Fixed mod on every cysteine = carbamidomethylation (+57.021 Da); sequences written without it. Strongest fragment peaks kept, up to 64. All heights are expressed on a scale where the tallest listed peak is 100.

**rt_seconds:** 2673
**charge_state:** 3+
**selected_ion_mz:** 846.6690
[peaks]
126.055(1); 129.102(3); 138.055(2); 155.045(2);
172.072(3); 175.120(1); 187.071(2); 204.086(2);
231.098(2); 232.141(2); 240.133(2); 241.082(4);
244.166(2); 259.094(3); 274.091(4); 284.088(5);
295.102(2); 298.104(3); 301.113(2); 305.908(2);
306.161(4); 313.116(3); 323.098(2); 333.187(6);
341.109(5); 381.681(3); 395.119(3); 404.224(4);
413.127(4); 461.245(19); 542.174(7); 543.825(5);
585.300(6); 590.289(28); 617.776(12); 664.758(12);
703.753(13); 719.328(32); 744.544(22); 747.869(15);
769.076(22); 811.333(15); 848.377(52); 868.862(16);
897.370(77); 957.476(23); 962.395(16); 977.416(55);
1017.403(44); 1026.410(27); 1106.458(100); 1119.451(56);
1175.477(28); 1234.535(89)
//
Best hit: GNEGEEEGDEEEKEEEEEGATGR (confidence 99%)
Mods: none
Elemental formula: C97H148N28O52
Monoisotopic mass: 2536.9797 Da
Error: +2.1 ppm
Matched intensity: 76%
Backbone bonds with an ion: 17 of 22
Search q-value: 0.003
Precursor neutral mass: 2536.985 Da
Order not fixed by the main ion series: G1-N2, G4-E5
Explained peaks: 155.045 b2-17, 172.072 b2, 175.120 y1, 187.071 internal EG, 231.098 internal EE-28, 232.141 y2, 241.082 internal EE-18, 259.094 internal EE, 284.088 b3-17, 301.113 b3, 333.187 y3, 341.109 b4-17, 404.224 y4, 461.245 y5, 590.289 y6, 617.776 y11^2+, 719.328 y7, 811.333 y14^2+, 848.377 y8, 868.862 y15^2+, 897.370 y16^2+, 977.416 y9, 1017.403 y18-18^2+, 1026.410 y18^2+, 1106.458 y10, 1119.451 y20^2+, 1234.535 y11

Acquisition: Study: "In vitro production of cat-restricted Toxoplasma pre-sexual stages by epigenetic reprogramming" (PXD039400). Species listed for the study: Homo sapiens and Toxoplasma gondii RH. Sample conditions: strain: RH AP2XII-1 mAID / AP2XI-2 mAID; material: infected human foreskin fibroblast cells; genotype: AP2XII-1 and AP2XI-2 conditional double knockdown (auxin-inducible degron); treatment: indole-3-acetic acid (AP2 depletion); time: 48 h; medium: DMEM with 10% fetal bovine serum. The digesting enzyme was trypsin. Instrument = Q Exactive HF.